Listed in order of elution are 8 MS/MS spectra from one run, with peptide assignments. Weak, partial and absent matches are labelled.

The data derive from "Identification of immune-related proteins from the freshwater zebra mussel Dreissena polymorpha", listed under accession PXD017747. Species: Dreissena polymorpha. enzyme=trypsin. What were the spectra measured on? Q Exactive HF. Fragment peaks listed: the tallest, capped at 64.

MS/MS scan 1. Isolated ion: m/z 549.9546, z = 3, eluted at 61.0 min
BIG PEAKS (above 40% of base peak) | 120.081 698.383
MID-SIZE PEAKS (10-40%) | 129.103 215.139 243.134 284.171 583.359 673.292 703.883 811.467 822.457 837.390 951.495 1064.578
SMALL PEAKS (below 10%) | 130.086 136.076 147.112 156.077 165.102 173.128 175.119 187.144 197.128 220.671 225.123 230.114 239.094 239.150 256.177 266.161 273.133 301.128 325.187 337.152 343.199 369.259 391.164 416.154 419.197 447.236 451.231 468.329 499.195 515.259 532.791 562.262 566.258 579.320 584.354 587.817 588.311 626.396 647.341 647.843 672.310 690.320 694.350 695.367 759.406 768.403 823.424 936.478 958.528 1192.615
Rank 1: VRLVDDLFQN[Deamidated]YHK (confidence 98%)
Backbone bonds with an ion: 11 of 12; Source protein: Neurotransmitter-gated ion-channel ligand-binding domain-containing protein (DPMN_084152, A0A9D3YCL8); Measured neutral mass: 1646.842 Da
Explained peaks:
mz,ion
120.081,b2-NH3 2+
129.103,y1-H2O
130.086,y1-NH3
136.076,imm. Y
147.112,y1
239.150,b2-NH3
256.177,b2
266.161,y2-H2O
273.133,int. YH-CO
284.171,y2
301.128,int. YH
337.152,y5-NH3 2+
369.259,b3
391.164,int. FQN[Deamidated]
416.154,int. N[Deamidated]YH
419.197,y6 2+
447.236,y3
468.329,b4
562.262,y4
583.359,b5
673.292,y5-NH3
690.320,y5
698.383,b6
811.467,b7
837.390,y6
958.528,b8

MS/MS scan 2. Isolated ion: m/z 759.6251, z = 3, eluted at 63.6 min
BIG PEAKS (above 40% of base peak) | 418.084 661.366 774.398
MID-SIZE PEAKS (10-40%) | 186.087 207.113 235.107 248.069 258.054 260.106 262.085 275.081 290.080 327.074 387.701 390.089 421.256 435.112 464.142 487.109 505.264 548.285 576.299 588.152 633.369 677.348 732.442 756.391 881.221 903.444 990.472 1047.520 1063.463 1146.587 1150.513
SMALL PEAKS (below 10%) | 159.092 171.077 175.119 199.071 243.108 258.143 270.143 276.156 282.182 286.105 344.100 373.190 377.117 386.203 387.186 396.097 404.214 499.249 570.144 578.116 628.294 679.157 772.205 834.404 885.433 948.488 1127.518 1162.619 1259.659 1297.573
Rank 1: C[Pyro-carbamidomethyl]GGC[Carbamidomethyl]C[Carbamidomethyl]TSDVFSC[Carbamidomethyl]EPTATQEK (confidence 70%)
Measured neutral mass: 2275.853 Da
Explained peaks:
mz,ion
207.113,int. FS-CO
235.107,int. FS
248.069,int. SC[Carbamidomethyl]
258.054,b3
258.143,y2-H2O
262.085,int. C[Carbamidomethyl]T
270.143,int. PTA
275.081,int. GGC[Carbamidomethyl]
276.156,y2
290.080,int. C[Carbamidomethyl]E
386.203,y3-H2O
387.186,y3-NH3
387.701,y7 2+
390.089,a4
404.214,y3
418.084,b4
435.112,int. GGC[Carbamidomethyl]C[Carbamidomethyl]
464.142,int. C[Carbamidomethyl]TSD
499.249,int. PTATQ
505.264,y4
576.299,y5
578.116,b5
628.294,int. PTATQE
677.348,y6
679.157,b6
756.391,y7-H2O
774.398,y7
881.221,b8
885.433,y8-H2O
903.444,y8
1063.463,y9
1150.513,y10
1297.573,y11

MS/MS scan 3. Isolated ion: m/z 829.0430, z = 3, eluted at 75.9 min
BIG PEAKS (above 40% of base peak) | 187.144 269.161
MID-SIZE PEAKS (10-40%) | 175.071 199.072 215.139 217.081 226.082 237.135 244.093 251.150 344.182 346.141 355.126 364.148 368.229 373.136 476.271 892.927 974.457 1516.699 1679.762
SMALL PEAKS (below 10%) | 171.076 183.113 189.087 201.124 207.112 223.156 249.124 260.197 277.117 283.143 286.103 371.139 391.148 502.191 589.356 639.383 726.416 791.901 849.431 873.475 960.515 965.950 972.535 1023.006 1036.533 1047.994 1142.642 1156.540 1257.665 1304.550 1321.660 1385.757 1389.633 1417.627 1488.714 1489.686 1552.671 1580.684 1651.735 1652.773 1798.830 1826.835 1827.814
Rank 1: STDSASGGETLEESGRSSKEGSPTK isolated at M+1 (confidence 60%)
Measured neutral mass: 2484.107 Da (M+1 peak)
Explained peaks:
mz,ion
171.076,b2-H2O
189.087,b2
286.103,b3-H2O
373.136,b4-H2O
391.148,b4
1651.735,b17

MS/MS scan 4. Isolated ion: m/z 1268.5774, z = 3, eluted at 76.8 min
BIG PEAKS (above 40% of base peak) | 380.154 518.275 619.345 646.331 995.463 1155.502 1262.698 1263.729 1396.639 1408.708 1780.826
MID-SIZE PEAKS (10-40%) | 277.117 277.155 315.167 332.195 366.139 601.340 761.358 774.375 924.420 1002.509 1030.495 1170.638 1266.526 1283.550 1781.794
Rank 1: YLDKVTYM[Oxidation]C[Carbamidomethyl]LDAYELKGN[Deamidated]NVLQC[Carbamidomethyl]AYDGAWQGK (confidence 35%); alternatively YLDKVTYM[Oxidation]C[Carbamidomethyl]LDAYELKGNNVLQC[Carbamidomethyl]AYDGAWQGK isolated at M+1 (confidence 35%); alternatively YLDKVTYM[Oxidation]C[Carbamidomethyl]LDAYELKGNN[Deamidated]VLQC[Carbamidomethyl]AYDGAWQGK (confidence 25%)
A deamidated peptide is hard to tell from a heavier isotope of the unmodified one.
Source protein: Sushi, von Willebrand factor type A, EGF and pentraxin domain-containing protein 1 (DPMN_082738, A0A9D3Y9T2); Measured neutral mass: 3802.710 Da
Explained peaks, taking the likeliest candidate:
mz,ion
277.155,b2
315.167,y3-NH3
332.195,y3
518.275,y4
601.340,b5-H2O
619.345,b5
646.331,y6
761.358,y7
924.420,y8
995.463,y9
1030.495,b8
1155.502,y10
1266.526,y11-NH3
1283.550,y11
1396.639,y12
1781.794,b14

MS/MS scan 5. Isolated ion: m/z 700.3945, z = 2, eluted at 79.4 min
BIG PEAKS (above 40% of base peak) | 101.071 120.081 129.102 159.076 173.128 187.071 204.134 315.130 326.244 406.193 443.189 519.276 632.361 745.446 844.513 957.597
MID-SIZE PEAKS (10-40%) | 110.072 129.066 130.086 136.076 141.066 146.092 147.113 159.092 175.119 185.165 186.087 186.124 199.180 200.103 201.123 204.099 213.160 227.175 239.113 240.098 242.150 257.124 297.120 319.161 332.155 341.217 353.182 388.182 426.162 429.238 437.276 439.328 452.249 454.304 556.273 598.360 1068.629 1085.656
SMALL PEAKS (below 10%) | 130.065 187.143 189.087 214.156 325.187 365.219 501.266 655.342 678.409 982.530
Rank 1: no reliable match
Measured neutral mass: 1398.774 Da

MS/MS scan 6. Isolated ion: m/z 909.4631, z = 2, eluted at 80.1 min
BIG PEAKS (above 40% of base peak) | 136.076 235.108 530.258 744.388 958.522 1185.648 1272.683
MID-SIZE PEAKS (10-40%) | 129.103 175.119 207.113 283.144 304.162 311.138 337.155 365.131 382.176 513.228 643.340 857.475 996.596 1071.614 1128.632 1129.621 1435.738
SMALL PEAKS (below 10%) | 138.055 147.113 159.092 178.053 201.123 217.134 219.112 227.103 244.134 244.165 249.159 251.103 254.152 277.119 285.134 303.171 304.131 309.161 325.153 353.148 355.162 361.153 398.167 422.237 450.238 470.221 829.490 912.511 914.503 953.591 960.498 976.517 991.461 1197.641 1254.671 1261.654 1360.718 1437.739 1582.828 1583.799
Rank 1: YAFYSGGLTITLPEER isolated at M+1 (confidence 99%)
Backbone bonds with an ion: 13 of 15; Source protein: Uncharacterized protein (DPMN_105037, A0A9D4HGB3); Measured neutral mass: 1816.912 Da (M+1 peak)
Explained peaks:
mz,ion
136.076,imm. Y
175.119,y1
207.113,a2
219.112,int. AF
227.103,int. PE
235.108,b2
251.103,int. YS
283.144,int. FY-CO
304.162,y2
311.138,int. FY
382.176,b3
513.228,y4-NH3
530.258,y4
643.340,y5
744.388,y6
857.475,y7
958.522,y8
1071.614,y9
1128.632,y10
1185.648,y11
1254.671,y12-H2O
1272.683,y12
1435.738,y13
1582.828,y14

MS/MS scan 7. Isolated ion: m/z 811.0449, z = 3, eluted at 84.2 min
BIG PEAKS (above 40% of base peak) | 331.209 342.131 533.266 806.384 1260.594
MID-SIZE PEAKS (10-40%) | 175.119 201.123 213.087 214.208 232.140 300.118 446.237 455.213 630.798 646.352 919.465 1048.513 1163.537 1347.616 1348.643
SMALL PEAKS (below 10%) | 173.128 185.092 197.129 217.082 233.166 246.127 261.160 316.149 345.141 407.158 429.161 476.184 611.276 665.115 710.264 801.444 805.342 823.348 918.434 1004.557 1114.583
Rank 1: TDQYDSIIFSPDEIC[Carbamidomethyl]LSDVGR isolated at M+1 (confidence 99%)
Backbone bonds with an ion: 16 of 20; Source protein: Metalloendopeptidase (DPMN_149958, A0A9D4FCS7); Measured neutral mass: 2430.113 Da (M+1 peak)
Explained peaks:
mz,ion
173.128,int. SI-CO
175.119,y1
185.092,int. SP
201.123,int. SI
213.087,int. PD
217.082,b2
232.140,y2
233.166,int. IF-CO
261.160,int. IF
300.118,int. SPD
316.149,int. DSI
331.209,y3
342.131,int. PDE
345.141,b3
407.158,int. DQY
429.161,int. SPDE
446.237,y4
455.213,int. PDEI
476.184,int. C[Carbamidomethyl]LSD
533.266,y5
630.798,y11 2+
646.352,y6
710.264,b6
805.342,b7-H2O
806.384,y7
823.348,b7
919.465,y8
1048.513,y9
1163.537,y10
1260.594,y11
1347.616,y12

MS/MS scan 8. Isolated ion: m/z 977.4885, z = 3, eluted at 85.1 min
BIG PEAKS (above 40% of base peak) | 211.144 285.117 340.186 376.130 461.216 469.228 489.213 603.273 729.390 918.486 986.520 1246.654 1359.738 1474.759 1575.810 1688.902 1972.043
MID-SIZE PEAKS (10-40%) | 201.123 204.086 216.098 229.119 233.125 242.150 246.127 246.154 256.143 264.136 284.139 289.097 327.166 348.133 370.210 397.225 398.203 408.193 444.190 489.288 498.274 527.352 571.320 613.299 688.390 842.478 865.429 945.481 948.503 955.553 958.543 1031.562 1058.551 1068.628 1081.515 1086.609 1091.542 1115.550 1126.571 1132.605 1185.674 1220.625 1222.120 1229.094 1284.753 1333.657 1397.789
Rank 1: SGAC[Carbamidomethyl]LPIEEPWLTDINTLTEAQWKR isolated at M+2 (confidence 99%)
Backbone bonds with an ion: 15 of 24; Source protein: Uncharacterized protein (DPMN_001002, A0A9D4MJ36); Measured neutral mass: 2929.444 Da (M+2 peak)
Explained peaks:
mz,ion
201.123,int. DI-CO
211.144,int. LP
216.098,b3
229.119,int. DI
256.143,int. PW-CO
284.139,int. PW
289.097,int. GAC[Carbamidomethyl]
340.186,int. PIE
348.133,a4
376.130,b4
397.225,int. PWL
461.216,a5
469.228,int. PIEE
489.213,b5
489.288,y3
498.274,int. PWLT
613.299,int. PWLTD
688.390,y5
918.486,y7
986.520,y16 2+
1031.562,y8
1115.550,y18 2+
1132.605,y9
1220.625,y20 2+
1246.654,y10
1359.738,y11
1474.759,y12
1575.810,y13
1688.902,y14
1972.043,y16